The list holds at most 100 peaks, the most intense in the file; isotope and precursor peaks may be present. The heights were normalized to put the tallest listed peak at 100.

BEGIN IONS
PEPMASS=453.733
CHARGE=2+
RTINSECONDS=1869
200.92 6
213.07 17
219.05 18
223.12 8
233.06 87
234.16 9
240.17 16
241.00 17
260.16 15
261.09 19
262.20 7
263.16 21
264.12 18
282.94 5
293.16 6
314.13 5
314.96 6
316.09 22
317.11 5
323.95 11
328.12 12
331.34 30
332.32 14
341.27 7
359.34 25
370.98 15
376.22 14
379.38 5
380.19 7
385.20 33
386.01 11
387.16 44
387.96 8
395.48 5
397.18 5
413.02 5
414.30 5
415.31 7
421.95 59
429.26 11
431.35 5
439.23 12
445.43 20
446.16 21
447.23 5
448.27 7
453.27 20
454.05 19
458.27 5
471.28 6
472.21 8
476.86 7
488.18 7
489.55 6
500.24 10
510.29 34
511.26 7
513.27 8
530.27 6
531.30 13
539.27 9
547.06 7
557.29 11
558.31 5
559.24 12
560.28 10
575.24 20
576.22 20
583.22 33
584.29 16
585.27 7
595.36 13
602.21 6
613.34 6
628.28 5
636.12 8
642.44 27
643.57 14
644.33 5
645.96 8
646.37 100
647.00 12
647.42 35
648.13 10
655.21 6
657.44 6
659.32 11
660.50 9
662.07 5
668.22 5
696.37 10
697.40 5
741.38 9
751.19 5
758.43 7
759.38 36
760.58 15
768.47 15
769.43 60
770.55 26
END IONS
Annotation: 646.37 = y6, 233.06 = a2, 759.38 = y7, 331.34 = y3, 446.16 = y4, 576.22 = b5, 575.24 = y5, 261.09 = b2, 260.16 = y2, 557.29 = y5-H2O, 429.26 = y4-NH3, 741.38 = y7-H2O, 628.28 = y6-H2O, 447.23 = y4 iso1
Possible identities:
* M(+15.99)LAEDAIK - 0.99
Molecular formula: C38H67N9O14S
Intensity explained: 26%
Backbone bonds with an ion: 6 of 7
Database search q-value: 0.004
Precursor neutral mass: 905.451 Da
Residues the ladder does not order: I7-K8

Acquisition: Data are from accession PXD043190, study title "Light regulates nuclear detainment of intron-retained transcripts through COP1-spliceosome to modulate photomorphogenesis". Sample organism: Arabidopsis thaliana. Protein cleavage by trypsin. Fragmentation was carried out by HCD, with Orbitrap Fusion as the instrument. Fragments were measured at unit resolution, so match them within 0.5 m/z.